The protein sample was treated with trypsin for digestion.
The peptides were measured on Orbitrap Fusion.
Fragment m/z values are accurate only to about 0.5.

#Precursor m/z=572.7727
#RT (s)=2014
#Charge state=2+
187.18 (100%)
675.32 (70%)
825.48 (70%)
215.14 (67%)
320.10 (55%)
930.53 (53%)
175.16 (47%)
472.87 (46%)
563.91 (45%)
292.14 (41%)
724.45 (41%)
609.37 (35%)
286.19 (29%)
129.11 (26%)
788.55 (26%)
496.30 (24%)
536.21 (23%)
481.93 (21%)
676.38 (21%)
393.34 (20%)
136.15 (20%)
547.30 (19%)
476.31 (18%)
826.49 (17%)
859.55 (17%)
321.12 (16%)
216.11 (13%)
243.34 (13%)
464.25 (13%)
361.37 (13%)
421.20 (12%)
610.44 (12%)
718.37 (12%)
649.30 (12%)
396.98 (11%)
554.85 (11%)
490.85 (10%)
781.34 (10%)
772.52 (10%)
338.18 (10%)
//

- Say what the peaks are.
  175.16: y1, 338.18: y2, 496.30: y4, 609.37: y5, 724.45: y6, 825.48: y7, 481.93: y8(2+), 320.10: b3, 421.20: b4, 536.21: b5, 649.30: b6, 718.37: b7-H2O, 292.14: a3, 563.91: prec-H2O(2+), 136.15: imm Y, 610.44: y5 iso1, 826.49: y7 iso1

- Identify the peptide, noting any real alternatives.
  [Gln->pyro-Glu]-QAHTDLSAYR
Est. probability: 99%

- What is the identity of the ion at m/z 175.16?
  The peak at m/z 175.16 belongs to y1, i.e. the last residue (R), charge 1+.

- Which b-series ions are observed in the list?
  b3, b4, b5 and b6.

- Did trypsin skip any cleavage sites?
  Zero missed sites.